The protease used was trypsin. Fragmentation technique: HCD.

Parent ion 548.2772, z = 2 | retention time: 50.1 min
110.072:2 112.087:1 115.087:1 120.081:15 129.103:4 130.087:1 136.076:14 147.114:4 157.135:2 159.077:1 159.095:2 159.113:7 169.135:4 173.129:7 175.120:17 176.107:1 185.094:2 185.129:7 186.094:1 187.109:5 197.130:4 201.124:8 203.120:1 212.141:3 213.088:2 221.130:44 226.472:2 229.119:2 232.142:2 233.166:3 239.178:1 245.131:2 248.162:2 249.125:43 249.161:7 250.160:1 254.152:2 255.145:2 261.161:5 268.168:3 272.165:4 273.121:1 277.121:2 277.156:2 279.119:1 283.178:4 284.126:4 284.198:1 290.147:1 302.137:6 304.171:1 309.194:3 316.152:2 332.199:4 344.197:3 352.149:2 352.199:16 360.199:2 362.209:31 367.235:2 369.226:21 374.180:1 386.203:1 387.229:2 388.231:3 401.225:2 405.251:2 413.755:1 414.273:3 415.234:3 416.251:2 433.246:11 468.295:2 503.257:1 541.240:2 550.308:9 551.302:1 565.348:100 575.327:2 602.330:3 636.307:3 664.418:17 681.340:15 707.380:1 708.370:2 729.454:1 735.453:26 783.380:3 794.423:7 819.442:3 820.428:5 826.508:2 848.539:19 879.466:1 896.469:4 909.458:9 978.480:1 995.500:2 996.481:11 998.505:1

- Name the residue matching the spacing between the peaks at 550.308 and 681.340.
  The distance between the peaks is 131.032, which fits the residue mass of methionine (M), 131.040.

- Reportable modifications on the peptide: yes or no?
  Modifications to report: none.

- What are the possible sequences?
  VSDIMFLDR
Estimated confidence: 0.99
Could also be: none in contention

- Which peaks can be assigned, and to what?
  175.120 y1, 290.147 y2, 550.308 y4, 681.340 y5, 794.423 y6, 909.458 y7, 996.481 y8, 187.109 b2, 302.137 b3, 273.121 y2-NH3, 386.203 y3-NH3, 978.480 y8-H2O, 284.126 b3-H2O, 159.113 a2, 112.087 imm(R-NH3), 120.081 imm(F)

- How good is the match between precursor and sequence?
  Theoretical m/z 548.2788; mass error -2.9 ppm.

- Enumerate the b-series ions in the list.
  b2 and b3.

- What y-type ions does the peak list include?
  y1, y2, y4, y5, y6, y7 and y8.